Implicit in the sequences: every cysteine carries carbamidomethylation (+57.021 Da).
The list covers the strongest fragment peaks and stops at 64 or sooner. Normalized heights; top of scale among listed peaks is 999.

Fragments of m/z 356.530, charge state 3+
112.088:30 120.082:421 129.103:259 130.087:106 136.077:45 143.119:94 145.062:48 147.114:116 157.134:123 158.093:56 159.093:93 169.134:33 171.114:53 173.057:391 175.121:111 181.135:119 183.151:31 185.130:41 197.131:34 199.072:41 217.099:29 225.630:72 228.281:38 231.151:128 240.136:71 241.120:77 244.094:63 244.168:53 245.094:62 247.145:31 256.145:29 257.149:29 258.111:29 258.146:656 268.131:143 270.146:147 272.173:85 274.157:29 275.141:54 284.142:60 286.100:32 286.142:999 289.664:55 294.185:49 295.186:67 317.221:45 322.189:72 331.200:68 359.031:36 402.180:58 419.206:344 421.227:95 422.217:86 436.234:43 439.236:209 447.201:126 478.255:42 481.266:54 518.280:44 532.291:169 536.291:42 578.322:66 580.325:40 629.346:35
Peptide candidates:
#1 KYFPLN[-17.0265]FR - 0.75
Assignments: 175.121 y1 | 322.189 y2 | 419.206 y3 | 532.291 y4 | 629.346 y5 | 439.236 b3 | 536.291 b4 | 158.093 y1-17 | 402.180 y3-17 | 274.157 b2-18 | 275.141 b2-17 | 421.227 b3-18 | 518.280 b4-18 | 112.088 imm R-17 | 120.082 imm F | 136.077 imm Y

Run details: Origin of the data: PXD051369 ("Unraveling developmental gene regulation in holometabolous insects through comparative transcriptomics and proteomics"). Source organism: Bombyx mori. Proteolytic enzyme: trypsin. Instrument: Orbitrap Exploris 480 (fragmentation by HCD).